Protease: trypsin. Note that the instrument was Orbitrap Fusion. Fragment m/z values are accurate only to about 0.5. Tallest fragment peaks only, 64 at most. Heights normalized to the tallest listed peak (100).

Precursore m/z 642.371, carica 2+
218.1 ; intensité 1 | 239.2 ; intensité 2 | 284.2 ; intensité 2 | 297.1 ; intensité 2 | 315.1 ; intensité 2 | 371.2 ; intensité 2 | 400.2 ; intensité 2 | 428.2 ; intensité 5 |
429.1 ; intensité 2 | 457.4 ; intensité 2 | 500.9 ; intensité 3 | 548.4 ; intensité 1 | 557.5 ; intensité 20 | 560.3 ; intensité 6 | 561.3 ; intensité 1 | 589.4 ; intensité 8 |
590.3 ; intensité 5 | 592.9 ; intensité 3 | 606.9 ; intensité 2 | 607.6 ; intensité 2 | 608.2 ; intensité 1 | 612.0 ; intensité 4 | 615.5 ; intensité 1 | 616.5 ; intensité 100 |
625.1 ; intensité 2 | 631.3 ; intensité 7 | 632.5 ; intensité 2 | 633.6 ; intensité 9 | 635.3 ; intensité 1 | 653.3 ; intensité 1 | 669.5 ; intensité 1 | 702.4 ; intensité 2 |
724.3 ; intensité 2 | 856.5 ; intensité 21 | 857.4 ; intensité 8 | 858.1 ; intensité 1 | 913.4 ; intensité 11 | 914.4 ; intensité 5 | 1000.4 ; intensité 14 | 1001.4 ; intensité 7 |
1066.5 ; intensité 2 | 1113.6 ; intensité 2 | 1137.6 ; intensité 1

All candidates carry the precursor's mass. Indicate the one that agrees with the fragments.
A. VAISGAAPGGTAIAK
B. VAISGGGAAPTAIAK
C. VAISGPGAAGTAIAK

C
Totals of matched b and y ions: 17 for A, 16 for B and 20 for C.

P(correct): 0.99
Peak assignments: y2 218.1, b3 284.2, a5 400.2, b5 428.2, y12^2+ 500.9, y13^2+ 557.5, y6 560.3, y6 isotope 561.3, y14^2+ 592.9, y7 631.3, y7 isotope 632.5, prec-H2O^2+ 633.6, b8-H2O 635.3, b8 653.3, b9 724.3, y10 856.5, y10 isotope 857.4, y11 913.4, y11 isotope 914.4, y12 1000.4, y12 isotope 1001.4, b13 1066.5